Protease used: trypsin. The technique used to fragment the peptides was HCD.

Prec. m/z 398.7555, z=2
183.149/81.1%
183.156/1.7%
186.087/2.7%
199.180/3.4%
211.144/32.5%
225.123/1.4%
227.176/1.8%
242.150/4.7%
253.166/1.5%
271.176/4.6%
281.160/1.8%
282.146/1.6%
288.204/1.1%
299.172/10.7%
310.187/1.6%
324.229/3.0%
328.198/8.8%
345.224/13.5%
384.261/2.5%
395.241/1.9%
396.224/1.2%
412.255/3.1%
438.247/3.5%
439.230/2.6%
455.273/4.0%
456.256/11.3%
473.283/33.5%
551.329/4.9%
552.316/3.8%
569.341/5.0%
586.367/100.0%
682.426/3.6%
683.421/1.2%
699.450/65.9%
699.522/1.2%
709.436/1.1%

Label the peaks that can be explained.
288.204 → y2 +LR
345.224 → y3 +G
473.283 → y4 +Q
586.367 → y5 +L
699.450 → y6 +L
211.144 → b2 +PL
324.229 → b3 +L
271.176 → y2-NH3
328.198 → y3-NH3
455.273 → y4-H2O
456.256 → y4-NH3
569.341 → y5-NH3
682.426 → y6-NH3
183.149 → a2
186.087 → int. QG
199.180 → int. LL-CO
227.176 → int. LL
242.150 → int. LQ
299.172 → int. LQG
412.255 → int. LLQG

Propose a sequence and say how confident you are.
  PLLQGLR (prob. 99%)

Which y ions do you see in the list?
y2, y3, y4, y5 and y6.

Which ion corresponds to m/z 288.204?
Peak m/z 288.204 -> y2: the last 2 residues (LR), charge 1+.